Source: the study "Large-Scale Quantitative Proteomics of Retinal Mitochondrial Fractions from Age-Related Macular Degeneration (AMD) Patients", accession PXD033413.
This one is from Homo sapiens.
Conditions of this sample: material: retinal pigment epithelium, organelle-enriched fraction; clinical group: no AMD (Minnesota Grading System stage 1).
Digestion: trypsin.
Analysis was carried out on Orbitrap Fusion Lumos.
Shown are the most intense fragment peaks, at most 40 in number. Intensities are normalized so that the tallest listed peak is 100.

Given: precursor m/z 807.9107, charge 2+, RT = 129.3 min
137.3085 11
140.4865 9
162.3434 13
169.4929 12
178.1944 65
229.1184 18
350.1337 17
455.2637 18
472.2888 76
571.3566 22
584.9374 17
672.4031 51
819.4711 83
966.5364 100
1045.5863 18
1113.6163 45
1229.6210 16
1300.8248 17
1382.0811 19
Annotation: 966.5364: y8, 819.4711: y7, 472.2888: y4, 672.4031: y6, 1113.6163: y9, 571.3566: y5, 455.2637: y4-NH3, 350.1337: internal SDF
Ranking:
* IGESDFFFTVPVSR(+14.02), 35%
Precursor neutral mass: 1613.807 Da